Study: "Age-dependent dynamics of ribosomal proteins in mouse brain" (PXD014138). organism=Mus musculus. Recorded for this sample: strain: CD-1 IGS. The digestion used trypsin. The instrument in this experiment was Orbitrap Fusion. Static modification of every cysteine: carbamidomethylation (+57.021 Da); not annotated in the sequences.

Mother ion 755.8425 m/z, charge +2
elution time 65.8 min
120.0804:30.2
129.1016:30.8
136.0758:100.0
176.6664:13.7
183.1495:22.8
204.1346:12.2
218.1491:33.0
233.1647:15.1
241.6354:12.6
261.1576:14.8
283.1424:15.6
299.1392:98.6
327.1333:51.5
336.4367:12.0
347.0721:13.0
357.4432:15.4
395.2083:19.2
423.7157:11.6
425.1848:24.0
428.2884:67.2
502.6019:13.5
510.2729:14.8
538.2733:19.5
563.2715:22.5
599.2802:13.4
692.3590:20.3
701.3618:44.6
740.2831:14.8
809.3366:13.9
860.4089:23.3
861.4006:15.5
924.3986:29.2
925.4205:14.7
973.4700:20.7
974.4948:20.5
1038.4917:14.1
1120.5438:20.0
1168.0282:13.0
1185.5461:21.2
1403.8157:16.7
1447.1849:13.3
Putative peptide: YYFLDM[+15.9949]VTEDAK (90%)
Modifications: oxidation on M6
Calculated mass: 1509.6697 Da
Matched intensity: 39%
Bond coverage: 4 of 11
Measured neutral mass: 1509.670 Da
Order taken from the database: F3-L4, D5-V7, T8-D10, A11-K12
Peak labels:
218.1491,y2
563.2715,y5
924.3986,y8
327.1333,b2
129.1016,y1-H2O
299.1392,a2
120.0804,Imm-F
136.0758,Imm-Y